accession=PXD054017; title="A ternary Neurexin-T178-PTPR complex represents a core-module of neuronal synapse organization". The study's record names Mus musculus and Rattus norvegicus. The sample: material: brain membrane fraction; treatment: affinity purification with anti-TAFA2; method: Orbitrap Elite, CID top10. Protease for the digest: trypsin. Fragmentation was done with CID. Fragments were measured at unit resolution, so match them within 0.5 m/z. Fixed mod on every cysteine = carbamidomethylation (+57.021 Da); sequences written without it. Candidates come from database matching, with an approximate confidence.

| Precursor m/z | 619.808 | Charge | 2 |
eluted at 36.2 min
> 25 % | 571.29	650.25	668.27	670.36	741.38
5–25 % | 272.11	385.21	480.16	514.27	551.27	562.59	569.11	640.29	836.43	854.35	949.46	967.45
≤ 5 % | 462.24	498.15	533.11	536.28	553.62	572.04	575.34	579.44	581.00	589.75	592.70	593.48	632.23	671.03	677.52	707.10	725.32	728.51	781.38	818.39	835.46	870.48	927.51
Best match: GGS[Dehydrated]QGEAVGELPR (prob. 0.85)
PTMs: dehydration on S3
Formula: C51H83N17O19
Calculated mass: 1237.6051 Da
Matched intensity: 82%
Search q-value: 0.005
Source protein: 2',3'-cyclic-nucleotide 3'-phosphodiesterase (Cnp, P16330)
Observed mass: 1237.601 Da
Identified fragments:
272.11 → y2
385.21 → y3
480.16 → b6-H2O
498.15 → b6
514.27 → y4
551.27 → b7-H2O
569.11 → b7
571.29 → y5
640.29 → a8
650.25 → b8-H2O
668.27 → b8
670.36 → y6
725.32 → b9
741.38 → y7
836.43 → b10-H2O
854.35 → b10
870.48 → y8
927.51 → y9
949.46 → b11-H2O
967.45 → b11